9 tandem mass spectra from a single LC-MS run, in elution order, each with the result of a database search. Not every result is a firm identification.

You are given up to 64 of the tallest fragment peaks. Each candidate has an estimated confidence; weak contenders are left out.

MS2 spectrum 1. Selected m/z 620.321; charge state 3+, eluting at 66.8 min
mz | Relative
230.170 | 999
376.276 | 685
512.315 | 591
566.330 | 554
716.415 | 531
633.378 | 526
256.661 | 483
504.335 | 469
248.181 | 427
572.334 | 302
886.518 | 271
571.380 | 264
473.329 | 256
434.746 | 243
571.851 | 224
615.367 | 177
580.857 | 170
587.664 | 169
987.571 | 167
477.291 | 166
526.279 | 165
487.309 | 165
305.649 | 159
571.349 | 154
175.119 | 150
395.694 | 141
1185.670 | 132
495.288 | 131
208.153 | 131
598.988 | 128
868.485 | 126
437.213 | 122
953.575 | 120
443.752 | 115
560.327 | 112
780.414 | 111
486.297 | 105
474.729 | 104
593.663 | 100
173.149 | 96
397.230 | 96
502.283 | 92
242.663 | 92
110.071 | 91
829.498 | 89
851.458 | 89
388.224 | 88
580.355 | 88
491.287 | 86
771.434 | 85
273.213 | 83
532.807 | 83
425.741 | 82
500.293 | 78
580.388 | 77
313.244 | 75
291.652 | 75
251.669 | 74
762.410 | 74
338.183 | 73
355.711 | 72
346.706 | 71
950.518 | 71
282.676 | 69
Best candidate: [TMT6plex]-RGS[Phospho]PTTGLM[Oxidation]EQK[TMT6plex] (99%)
Mods: a TMT 6/10/11-plex tag on the N-terminus, phosphorylation on S3, oxidation on M9 and a TMT 6/10/11-plex tag on K12
Assigned peaks:
230.17: cleaved tag
256.66: b3-H3PO4++
305.65: b3++
355.71: b5-H3PO4++
376.28: y1
395.69: b5-H2O++
434.75: b7-H3PO4++
474.73: b7-H2O++
487.31: y2-NH3
491.29: b8-H3PO4++
504.34: y2
512.32: b3-H3PO4
587.66: prec-H3PO4+++
598.99: prec-CH4SO+++
615.37: y3-H2O
633.38: y3
716.42: y4-CH4SO
762.41: y4-H2O
780.41: y4
829.50: y5-CH4SO
868.49: b7-H3PO4
886.52: y6-CH4SO
950.52: y6
987.57: y7-CH4SO
1185.67: y9-CH4SO

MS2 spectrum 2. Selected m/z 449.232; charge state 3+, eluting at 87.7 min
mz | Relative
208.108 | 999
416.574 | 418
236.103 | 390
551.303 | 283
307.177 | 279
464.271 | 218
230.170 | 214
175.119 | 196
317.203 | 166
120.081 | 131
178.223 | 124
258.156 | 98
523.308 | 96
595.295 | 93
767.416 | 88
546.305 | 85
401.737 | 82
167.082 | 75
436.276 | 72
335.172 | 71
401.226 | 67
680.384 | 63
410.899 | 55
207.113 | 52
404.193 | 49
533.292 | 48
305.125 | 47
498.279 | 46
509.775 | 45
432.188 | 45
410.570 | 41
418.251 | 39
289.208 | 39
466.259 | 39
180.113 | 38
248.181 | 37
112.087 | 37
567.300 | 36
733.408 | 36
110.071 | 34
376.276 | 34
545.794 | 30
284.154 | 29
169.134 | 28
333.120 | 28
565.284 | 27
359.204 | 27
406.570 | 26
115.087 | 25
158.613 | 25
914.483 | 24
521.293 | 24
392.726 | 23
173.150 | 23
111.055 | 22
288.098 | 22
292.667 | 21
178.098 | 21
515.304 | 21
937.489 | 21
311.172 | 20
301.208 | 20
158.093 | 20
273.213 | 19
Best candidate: [TMT6plex]-SFSIS[Phospho]PSRR (99%)
Mods: a TMT 6/10/11-plex tag on the N-terminus and phosphorylation on S5
Assigned peaks:
112.09: imm. R-NH3
120.08: imm. F
158.09: y1-NH3
175.12: y1
230.17: cleaved tag
258.16: y4++
289.21: a1
292.67: y5-H3PO4++
317.20: b1
392.73: y7-H3PO4++
401.23: y3-NH3
416.57: prec-H3PO4+++
418.25: y3
436.28: a2
464.27: b2
466.26: y8-H3PO4++
498.28: y4-NH3
515.30: y4
523.31: a3
533.29: b3-H2O
551.30: b3
733.41: b5-H3PO4

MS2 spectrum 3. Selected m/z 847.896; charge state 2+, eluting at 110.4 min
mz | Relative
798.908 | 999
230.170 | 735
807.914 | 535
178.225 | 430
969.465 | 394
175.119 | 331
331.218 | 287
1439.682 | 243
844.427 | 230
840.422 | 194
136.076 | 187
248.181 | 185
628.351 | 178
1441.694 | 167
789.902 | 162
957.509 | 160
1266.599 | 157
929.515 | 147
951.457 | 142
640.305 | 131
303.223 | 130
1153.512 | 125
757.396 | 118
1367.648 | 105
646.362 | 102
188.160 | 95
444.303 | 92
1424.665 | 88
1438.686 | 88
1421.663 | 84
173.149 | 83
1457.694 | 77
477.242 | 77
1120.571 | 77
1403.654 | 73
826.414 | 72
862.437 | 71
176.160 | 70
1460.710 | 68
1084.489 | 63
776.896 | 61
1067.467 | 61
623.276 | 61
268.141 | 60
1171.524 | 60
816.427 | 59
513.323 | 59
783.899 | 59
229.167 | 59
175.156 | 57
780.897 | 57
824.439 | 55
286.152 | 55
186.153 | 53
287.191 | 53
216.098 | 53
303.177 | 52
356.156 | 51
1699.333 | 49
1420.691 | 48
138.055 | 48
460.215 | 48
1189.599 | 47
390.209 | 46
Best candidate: [TMT6plex]-TLS[Phospho]DESIYSSQR (99%)
Mods: a TMT 6/10/11-plex tag on the N-terminus and phosphorylation on S3
Assigned peaks:
136.08: imm. Y
175.12: y1
216.10: internal-SQ
230.17: cleaved tag
286.15: y2-NH3
303.18: y2
303.22: a1
331.22: b1
390.21: y3
444.30: b2
460.22: y4-NH3
477.24: y4
513.32: b3-H3PO4
623.28: y5-NH3
628.35: b4-H3PO4
640.31: y5
757.40: b5-H3PO4
798.91: prec-H3PO4++
840.42: y7
844.43: b6-H3PO4
951.46: y8-H2O
957.51: b7-H3PO4
969.47: y8
1067.47: y9-NH3
1084.49: y9
1120.57: b8-H3PO4
1153.51: y10-H3PO4
1266.60: y11-H3PO4

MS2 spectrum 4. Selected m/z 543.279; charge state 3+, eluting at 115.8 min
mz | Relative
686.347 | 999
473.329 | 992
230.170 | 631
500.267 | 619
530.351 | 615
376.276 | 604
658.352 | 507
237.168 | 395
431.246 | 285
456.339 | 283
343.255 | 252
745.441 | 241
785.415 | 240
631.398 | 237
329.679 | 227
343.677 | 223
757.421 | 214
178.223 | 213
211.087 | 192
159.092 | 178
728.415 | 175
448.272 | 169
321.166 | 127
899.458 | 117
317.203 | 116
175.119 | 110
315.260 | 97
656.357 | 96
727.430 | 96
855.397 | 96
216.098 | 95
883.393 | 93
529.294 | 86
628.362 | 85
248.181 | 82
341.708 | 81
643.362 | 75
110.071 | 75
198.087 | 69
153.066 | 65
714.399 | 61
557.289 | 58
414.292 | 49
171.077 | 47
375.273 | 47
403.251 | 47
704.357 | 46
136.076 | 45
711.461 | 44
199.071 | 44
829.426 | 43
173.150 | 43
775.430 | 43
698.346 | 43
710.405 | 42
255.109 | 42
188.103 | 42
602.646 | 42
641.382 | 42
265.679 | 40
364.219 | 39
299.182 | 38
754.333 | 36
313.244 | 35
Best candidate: [TMT6plex]-SNS[Phospho]WVNTGPK[TMT6plex] (99%)
Mods: a TMT 6/10/11-plex tag on the N-terminus, phosphorylation on S3 and a TMT 6/10/11-plex tag on K10
Assigned peaks:
159.09: imm. W
188.10: internal-NT-CO
198.09: internal-NT-H2O
216.10: internal-NT
230.17: cleaved tag
237.17: y2++
265.68: y3++
317.20: b1
364.22: y5-H2O++
376.28: y1
403.25: a2
431.25: b2
473.33: y2
500.27: b3-H3PO4
530.35: y3
631.40: y4
686.35: b4-H3PO4
727.43: y5-H2O
728.42: y5-NH3
745.44: y5
785.42: b5-H3PO4
855.40: a5
883.39: b5
899.46: b6-H3PO4

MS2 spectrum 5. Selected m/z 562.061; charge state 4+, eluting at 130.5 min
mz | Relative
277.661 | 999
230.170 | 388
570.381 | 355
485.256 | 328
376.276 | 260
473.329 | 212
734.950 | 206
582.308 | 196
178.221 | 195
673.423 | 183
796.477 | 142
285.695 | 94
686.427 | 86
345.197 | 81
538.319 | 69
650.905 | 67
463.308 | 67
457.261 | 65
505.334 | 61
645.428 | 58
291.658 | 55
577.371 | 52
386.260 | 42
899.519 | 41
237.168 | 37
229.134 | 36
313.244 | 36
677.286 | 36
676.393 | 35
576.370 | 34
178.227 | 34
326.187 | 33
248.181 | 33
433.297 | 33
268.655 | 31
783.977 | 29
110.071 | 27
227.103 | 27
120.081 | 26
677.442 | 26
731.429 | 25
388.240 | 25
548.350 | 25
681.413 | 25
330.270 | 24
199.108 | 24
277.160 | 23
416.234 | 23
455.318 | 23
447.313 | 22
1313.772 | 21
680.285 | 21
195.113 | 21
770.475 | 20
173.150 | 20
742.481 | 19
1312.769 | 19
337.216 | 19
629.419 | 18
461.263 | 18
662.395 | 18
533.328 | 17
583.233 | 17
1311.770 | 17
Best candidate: [TMT6plex]-DAS[Phospho]PPPAFK[TMT6plex]PEPPK[TMT6plex] (99%)
Mods: a TMT 6/10/11-plex tag on the N-terminus, phosphorylation on S3, a TMT 6/10/11-plex tag on K9 and a TMT 6/10/11-plex tag on K14
Assigned peaks:
120.08: imm. F
195.11: internal-PP
199.11: internal-PE-CO
227.10: internal-PE
230.17: cleaved tag
237.17: y2++
285.70: y3++
345.20: b1
376.28: y1
388.24: a2
416.23: b2
455.32: y2-H2O
473.33: y2
485.26: b3-H3PO4
505.33: internal-FK[TMT6plex]
570.38: y3
576.37: internal-AFK[TMT6plex]
577.37: y6++
582.31: b4-H3PO4
583.23: b3
650.91: y7++
673.42: internal-PAFK[TMT6plex]
676.39: b9-H3PO4++
680.29: b4
681.41: y4-H2O
686.43: y8++
731.43: internal-FK[TMT6plex]PE
734.95: y9++
770.48: internal-PPAFK[TMT6plex]
796.48: y5
899.52: internal-PAFK[TMT6plex]PE

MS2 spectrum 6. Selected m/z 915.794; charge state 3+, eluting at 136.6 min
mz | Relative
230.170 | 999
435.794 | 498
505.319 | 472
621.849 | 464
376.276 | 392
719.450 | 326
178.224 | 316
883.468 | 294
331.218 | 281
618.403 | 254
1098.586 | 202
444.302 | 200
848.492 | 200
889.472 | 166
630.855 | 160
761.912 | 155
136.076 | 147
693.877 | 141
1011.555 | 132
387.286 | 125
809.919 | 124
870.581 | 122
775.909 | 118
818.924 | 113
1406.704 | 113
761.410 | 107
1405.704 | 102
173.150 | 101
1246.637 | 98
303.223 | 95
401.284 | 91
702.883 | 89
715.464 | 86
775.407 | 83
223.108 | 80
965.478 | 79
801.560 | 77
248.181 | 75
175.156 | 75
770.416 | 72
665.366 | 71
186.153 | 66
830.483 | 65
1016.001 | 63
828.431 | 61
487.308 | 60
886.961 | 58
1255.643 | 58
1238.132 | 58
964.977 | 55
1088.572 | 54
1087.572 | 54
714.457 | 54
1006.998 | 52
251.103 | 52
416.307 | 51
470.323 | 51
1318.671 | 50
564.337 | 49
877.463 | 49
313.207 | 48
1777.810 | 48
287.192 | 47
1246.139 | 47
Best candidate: [TMT6plex]-TIK[TMT6plex]S[Phospho]PC[Carbamidomethyl]DSGYSYETIEK[TMT6plex] (99%)
Mods: a TMT 6/10/11-plex tag on the N-terminus, a TMT 6/10/11-plex tag on K3, phosphorylation on S4, carbamidomethylation on C6 and a TMT 6/10/11-plex tag on K17
Assigned peaks:
136.08: imm. Y
223.11: internal-YS-CO
230.17: cleaved tag
251.10: internal-YS
303.22: a1
331.22: b1
376.28: y1
401.28: b3++
416.31: a2
435.79: b4-H3PO4++
444.30: b2
487.31: y2-H2O
505.32: y2
564.34: b6-H3PO4++
618.40: y3
621.85: b7-H3PO4++
665.37: b8-H3PO4++
693.88: b9-H3PO4++
719.45: y4
775.41: b10-H3PO4++
775.91: b10-H3PO4++ isotope
801.56: b3
818.92: b11-H3PO4++
830.48: y5-H2O
848.49: y5
870.58: b4-H3PO4
964.98: b13-H3PO4++
965.48: b13-H3PO4++ isotope
1011.56: y6
1098.59: y7
1318.67: y9
1405.70: y10
1406.70: y10 isotope
1777.81: y13

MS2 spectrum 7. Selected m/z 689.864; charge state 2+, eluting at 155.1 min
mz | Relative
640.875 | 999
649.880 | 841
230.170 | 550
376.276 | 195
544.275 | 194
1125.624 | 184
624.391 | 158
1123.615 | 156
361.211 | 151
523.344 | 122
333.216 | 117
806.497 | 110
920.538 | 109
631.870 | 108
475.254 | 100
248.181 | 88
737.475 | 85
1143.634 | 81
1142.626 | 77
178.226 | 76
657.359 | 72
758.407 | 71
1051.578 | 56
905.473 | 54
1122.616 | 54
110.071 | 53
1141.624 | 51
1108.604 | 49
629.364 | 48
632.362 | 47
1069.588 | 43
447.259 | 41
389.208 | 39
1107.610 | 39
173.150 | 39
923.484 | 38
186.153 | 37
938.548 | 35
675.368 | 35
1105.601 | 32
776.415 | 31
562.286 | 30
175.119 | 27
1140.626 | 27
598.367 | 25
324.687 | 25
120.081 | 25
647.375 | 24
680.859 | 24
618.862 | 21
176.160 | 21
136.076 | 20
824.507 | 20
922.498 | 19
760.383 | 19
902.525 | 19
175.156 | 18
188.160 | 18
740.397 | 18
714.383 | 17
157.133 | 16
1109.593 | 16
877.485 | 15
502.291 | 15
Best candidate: [TMT6plex]-MNS[Phospho]LTFK[TMT6plex] (99%)
Mods: a TMT 6/10/11-plex tag on the N-terminus, phosphorylation on S3 and a TMT 6/10/11-plex tag on K7
Assigned peaks:
120.08: imm. F
230.17: cleaved tag
333.22: a1
361.21: b1
376.28: y1
447.26: a2
475.25: b2
523.34: y2
544.28: b3-H3PO4
624.39: y3
640.88: prec-H3PO4++
657.36: b4-H3PO4
680.86: prec-H2O++
737.48: y4
758.41: b5-H3PO4
806.50: y5-H3PO4
905.47: b6-H3PO4
920.54: y6-H3PO4

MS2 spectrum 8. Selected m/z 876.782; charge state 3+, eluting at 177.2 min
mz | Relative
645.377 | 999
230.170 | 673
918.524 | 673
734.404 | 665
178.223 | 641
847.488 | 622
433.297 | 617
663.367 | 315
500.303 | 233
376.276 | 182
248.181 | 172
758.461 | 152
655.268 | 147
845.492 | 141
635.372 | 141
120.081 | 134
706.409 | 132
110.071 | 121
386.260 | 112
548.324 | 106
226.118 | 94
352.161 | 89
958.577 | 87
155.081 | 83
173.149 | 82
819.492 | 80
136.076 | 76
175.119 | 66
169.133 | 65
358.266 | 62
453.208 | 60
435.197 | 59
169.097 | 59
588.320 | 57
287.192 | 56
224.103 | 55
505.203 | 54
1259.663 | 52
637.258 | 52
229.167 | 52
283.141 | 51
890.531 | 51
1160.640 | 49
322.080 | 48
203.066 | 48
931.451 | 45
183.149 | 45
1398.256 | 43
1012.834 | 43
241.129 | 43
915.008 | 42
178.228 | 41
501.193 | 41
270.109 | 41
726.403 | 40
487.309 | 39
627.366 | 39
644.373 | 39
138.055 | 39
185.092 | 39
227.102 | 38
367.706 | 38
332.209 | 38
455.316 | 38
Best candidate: [TMT6plex]-GVNYALAPGS[Phospho]QTSDLSLPDGK[TMT6plex] (75%); [TMT6plex]-GVNYALAPGSQT[Phospho]SDLSLPDGK[TMT6plex] (20%)
Assigned peaks under the best match:
136.08: imm. Y
155.08: internal-PG
169.10: internal-AP
203.07: internal-SD
226.12: internal-APG
230.17: cleaved tag
270.11: internal-PDG
287.19: b1
322.08: internal-PGS[Phospho]
358.27: a2
376.28: y1
386.26: b2
433.30: y2
500.30: b3
548.32: y3
627.37: y4-H2O
635.37: a4
645.38: y4
663.37: b4
706.41: a5
734.40: b5
758.46: y5
819.49: a6
845.49: y6
847.49: b6
890.53: a7
918.52: b7
958.58: y7
1160.64: y9

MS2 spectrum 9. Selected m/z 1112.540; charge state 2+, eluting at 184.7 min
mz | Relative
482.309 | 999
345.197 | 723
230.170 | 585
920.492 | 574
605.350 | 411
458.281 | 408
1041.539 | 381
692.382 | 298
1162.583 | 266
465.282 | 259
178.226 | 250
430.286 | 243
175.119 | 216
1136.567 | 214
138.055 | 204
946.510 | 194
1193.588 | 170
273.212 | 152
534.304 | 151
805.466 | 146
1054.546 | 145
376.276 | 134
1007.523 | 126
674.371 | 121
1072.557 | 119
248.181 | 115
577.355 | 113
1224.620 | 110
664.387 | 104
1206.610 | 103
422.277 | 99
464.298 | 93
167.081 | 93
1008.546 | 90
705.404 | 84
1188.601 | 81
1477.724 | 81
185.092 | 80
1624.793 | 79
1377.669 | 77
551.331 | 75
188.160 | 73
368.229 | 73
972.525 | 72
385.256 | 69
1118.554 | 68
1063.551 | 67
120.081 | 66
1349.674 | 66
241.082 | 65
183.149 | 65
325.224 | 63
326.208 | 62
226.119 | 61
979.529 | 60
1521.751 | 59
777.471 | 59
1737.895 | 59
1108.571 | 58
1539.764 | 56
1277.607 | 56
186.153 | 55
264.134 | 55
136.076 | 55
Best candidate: [TMT6plex]-DLFSLDSEGPSPTS[Phospho]PPLR (95%)
Mods: a TMT 6/10/11-plex tag on the N-terminus and phosphorylation on S14
Assigned peaks:
120.08: imm. F
167.08: internal-PS-H2O
175.12: y1
185.09: internal-PS
230.17: cleaved tag
345.20: b1
368.23: y3-NH3
385.26: y3
430.29: a2
458.28: b2
464.30: y4-H2O
465.28: y4-NH3
482.31: y4
551.33: y5-H3PO4
577.36: a3
605.35: b3
664.39: a4
674.37: b4-H2O
692.38: b4
777.47: a5
805.47: b5
920.49: b6
979.53: a7
1007.52: b7
1063.55: prec-H3PO4++
1108.57: a8
1118.55: b8-H2O
1136.57: b8
1193.59: b9
1206.61: y12-H3PO4
1349.67: a11
1377.67: b11
1521.75: y15-H3PO4

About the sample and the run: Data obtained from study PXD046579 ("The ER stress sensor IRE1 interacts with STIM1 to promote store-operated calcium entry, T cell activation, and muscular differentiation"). Taxon: Mus musculus. The peptides come from proteins digested with trypsin. MS/MS on Orbitrap Fusion Lumos, fragmentation by HCD.